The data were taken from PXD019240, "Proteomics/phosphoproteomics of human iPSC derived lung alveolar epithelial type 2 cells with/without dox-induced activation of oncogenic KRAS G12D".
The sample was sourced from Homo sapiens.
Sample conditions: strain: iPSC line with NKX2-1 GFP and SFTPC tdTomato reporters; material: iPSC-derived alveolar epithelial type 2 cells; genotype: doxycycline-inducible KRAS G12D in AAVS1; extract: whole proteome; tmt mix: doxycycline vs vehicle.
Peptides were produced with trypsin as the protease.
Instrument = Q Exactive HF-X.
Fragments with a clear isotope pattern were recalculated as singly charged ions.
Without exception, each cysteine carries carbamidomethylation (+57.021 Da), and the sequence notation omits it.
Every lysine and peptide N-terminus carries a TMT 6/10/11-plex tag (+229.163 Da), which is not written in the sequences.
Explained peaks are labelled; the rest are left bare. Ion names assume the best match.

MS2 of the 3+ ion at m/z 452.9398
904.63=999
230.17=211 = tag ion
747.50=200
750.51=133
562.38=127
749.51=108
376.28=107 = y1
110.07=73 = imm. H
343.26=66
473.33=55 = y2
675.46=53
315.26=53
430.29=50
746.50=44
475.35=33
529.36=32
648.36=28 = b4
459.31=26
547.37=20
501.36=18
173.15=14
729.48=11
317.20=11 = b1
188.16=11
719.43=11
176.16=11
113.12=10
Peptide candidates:
#1 SPFSVHPK, fairly high
Mods: only the fixed ones
Monoisotopic mass: 1355.7967 Da
Cleavages seen: 4 of 7
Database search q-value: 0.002
Protein match: DNA primase small subunit (PRIM1, P49642)
Organism: Homo sapiens